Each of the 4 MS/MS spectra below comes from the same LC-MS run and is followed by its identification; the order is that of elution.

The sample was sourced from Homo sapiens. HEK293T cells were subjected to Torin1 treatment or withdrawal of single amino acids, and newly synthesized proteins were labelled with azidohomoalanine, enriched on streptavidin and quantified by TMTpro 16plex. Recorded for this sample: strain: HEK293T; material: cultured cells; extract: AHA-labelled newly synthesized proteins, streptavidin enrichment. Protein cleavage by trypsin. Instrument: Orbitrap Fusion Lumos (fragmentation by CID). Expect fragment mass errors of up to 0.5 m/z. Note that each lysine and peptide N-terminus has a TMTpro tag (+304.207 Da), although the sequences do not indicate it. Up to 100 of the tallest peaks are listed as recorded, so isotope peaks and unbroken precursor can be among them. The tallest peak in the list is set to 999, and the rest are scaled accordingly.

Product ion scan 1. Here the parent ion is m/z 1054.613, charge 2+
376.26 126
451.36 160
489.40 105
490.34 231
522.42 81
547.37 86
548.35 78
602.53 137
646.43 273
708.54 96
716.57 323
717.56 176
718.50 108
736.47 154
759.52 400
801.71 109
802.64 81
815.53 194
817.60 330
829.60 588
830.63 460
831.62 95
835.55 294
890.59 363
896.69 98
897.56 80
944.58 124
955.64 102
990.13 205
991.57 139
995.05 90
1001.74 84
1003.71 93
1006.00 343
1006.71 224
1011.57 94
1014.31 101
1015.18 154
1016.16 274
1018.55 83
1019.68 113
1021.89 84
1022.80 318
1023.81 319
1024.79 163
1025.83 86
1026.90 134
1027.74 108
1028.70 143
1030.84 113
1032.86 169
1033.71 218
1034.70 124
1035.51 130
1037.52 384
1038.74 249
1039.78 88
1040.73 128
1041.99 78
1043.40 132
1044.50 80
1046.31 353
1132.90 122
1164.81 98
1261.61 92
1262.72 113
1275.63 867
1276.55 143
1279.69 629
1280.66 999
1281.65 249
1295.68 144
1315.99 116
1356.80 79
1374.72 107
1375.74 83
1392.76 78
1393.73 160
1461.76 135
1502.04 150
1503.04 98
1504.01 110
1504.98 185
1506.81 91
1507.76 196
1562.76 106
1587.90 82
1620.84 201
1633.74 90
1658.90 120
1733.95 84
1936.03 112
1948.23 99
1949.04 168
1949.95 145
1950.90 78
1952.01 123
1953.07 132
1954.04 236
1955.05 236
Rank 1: ALLNLPGTQTSGEAK, almost certain
Peak assignments: 376.26 is b1, 451.36 is y1, 489.40 is b2, 522.42 is y2, 602.53 is b3, 708.54 is y4, 716.57 is b4, 717.56 is b4 iso1, 801.71 is a5 or y13-H2O++, 829.60 is b5, 896.69 is y6, 1262.72 is y10-NH3, 1279.69 is y10, 1295.68 is b10-H2O, 1392.76 is y11, 1506.81 is y12

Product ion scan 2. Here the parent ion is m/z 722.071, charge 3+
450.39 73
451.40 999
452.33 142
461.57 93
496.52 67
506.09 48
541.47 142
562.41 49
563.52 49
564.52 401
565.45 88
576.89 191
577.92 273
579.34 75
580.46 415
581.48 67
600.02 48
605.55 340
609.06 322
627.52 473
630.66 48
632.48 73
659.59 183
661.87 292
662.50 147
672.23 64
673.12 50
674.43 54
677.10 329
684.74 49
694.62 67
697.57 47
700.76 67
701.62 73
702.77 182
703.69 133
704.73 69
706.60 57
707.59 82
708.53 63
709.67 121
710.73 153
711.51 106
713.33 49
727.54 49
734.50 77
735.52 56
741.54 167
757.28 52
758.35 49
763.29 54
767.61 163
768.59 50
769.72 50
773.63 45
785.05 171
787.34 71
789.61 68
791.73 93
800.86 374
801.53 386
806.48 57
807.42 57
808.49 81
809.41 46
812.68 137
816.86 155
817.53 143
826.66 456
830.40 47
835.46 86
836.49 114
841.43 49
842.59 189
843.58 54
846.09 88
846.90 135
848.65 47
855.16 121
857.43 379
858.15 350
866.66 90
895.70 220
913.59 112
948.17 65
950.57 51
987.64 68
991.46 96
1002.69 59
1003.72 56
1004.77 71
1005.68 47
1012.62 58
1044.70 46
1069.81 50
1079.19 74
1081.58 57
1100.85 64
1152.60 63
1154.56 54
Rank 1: DVIGFNMAGLDYLK, highly likely
Peak assignments: 451.40 is y1, 452.33 is y1 iso1, 541.47 is b7++, 564.52 is y2, 565.45 is y2 iso1, 576.89 is b8++, 605.55 is b9++, 632.48 is b3, 661.87 is b10++, 727.54 is y3, 800.86 is b12++, 836.49 is b5, 842.59 is y4, 843.58 is y4 iso1, 857.43 is b13++, 950.57 is b6, 1012.62 is y6, 1081.58 is b7, 1152.60 is b8

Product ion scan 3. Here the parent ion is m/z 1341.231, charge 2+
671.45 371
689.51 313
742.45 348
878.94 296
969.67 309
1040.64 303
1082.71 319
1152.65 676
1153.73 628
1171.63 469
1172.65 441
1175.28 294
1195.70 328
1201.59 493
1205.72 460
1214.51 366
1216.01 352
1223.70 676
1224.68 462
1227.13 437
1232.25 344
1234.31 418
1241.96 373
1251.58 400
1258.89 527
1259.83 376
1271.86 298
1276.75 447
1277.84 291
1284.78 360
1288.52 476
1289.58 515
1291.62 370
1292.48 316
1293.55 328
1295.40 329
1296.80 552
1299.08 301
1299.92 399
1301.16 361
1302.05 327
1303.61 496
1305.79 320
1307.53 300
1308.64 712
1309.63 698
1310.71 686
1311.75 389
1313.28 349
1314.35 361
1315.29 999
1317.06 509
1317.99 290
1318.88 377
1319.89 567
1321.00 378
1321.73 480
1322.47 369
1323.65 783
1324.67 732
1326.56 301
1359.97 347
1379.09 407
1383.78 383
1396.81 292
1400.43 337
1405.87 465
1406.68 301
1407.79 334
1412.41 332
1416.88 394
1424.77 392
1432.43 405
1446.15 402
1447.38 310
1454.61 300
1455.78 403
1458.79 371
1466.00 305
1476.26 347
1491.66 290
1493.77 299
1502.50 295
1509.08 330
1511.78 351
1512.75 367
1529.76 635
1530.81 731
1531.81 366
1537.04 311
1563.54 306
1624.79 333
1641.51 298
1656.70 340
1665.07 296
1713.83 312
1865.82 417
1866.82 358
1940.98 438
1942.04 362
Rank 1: VTIAQGYDALSSMANIAGYK, highly likely
Peak assignments: 671.45 is y3, 689.51 is b4, 742.45 is y4, 969.67 is y6, 1040.64 is y7, 1152.65 is b8, 1171.63 is y8, 1205.72 is b9-H2O, 1223.70 is b9, 1224.68 is b9 iso1, 1458.79 is y11, 1493.77 is b12-NH3, 1529.76 is y12, 1530.81 is y12 iso1

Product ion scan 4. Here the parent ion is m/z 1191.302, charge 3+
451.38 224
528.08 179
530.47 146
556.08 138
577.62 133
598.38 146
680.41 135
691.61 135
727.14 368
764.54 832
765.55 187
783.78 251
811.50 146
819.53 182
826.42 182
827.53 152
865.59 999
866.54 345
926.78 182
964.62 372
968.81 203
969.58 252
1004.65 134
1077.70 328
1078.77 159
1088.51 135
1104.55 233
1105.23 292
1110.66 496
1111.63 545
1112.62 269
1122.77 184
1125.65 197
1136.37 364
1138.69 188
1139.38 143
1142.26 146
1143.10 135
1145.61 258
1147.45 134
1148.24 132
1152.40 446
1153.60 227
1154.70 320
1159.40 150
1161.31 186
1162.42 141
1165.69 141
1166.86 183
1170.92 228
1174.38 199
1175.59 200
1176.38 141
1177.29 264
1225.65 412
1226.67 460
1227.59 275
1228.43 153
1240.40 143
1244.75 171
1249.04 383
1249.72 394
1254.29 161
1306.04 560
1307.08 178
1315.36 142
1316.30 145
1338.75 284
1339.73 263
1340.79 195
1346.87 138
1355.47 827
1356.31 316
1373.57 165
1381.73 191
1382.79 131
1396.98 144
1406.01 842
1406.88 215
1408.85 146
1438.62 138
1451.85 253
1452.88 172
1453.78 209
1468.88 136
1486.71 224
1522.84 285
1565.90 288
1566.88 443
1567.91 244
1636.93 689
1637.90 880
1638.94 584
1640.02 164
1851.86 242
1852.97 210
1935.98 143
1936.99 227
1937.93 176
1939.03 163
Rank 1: GPAPELQGVEVALAPEELELDPMAMTQK, almost certain
Peak assignments: 451.38 is y1, 530.47 is b3, 556.08 is y7++, 680.41 is y3, 727.14 is b12++, 811.50 is y4, 968.81 is y14++, 1110.66 is y7, 1145.61 is y18++, 1174.38 is b20++, 1225.65 is y8, 1338.75 is y9, 1339.73 is y9 iso1, 1381.73 is b11, 1382.79 is b11 iso1, 1408.85 is y23++, 1565.90 is b13, 1636.93 is b14, 1935.98 is y14